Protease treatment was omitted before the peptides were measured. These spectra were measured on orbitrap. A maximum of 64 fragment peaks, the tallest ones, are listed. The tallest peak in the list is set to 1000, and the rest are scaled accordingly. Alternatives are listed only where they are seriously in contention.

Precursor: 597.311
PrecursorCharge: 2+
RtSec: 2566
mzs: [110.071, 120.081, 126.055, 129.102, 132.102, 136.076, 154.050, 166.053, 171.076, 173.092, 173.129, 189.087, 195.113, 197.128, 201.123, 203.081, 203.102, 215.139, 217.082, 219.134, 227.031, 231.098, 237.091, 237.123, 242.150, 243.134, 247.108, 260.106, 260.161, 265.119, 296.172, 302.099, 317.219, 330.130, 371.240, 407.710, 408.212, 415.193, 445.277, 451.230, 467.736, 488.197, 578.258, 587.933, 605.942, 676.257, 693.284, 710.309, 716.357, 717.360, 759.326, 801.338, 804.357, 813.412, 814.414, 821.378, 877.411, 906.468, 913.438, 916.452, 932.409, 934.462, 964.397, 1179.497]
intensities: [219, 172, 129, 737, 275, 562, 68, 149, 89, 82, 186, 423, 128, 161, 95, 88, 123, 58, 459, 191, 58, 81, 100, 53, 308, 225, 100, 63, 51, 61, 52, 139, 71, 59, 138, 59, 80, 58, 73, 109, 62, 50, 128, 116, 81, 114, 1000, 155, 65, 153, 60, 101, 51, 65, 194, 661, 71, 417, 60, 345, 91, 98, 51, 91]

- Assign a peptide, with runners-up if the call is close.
  REEYDKIQI
Est. probability: 99%

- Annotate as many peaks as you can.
  132.10 -> y1, 136.08 -> Y immonium, 242.15 -> y2-H2O, 243.13 -> y2-NH3, 260.16 -> y2, 415.19 -> b3, 467.74 -> b7++, 578.26 -> b4, 676.26 -> b5-NH3, 693.28 -> b5, 804.36 -> b6-NH3, 821.38 -> b6, 906.47 -> a7, 916.45 -> b7-H2O, 934.46 -> b7

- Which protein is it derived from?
  Gamma-interferon-inducible protein 16 (IFI16, Q16666), residues 40 to 48.

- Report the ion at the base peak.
  The signal at m/z 693.284 is annotated b5: the first 5 residues (REEYD), charge 1+.

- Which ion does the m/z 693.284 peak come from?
  The peak at m/z 693.284 is assigned to b5, which represents the first 5 residues (REEYD), charge 1+.